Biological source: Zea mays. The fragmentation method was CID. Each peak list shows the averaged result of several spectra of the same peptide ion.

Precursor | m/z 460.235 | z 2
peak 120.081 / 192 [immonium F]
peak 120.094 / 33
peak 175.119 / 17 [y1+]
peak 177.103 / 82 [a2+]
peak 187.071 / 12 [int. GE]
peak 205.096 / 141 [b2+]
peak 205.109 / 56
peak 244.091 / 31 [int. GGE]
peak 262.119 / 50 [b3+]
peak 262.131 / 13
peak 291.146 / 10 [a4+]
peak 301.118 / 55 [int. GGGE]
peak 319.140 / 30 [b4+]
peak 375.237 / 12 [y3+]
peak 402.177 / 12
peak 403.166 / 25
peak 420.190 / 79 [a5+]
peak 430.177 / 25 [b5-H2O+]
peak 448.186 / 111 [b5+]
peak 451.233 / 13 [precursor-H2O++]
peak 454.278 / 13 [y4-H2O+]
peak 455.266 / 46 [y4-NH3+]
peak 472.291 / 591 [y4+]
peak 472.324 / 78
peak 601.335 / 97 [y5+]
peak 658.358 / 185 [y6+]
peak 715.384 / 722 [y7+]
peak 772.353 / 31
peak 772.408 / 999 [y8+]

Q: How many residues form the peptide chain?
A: The peptide has 9 residues.

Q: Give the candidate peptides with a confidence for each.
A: {"FGGGEPTVR": "99%"}

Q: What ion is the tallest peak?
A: The peak at m/z 772.408 is assigned to y8+, which represents the last 8 residues (GGGEPTVR), charge 1+.

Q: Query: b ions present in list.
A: b2, b3, b4 and b5.

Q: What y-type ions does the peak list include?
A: y1, y3, y4, y5, y6, y7 and y8.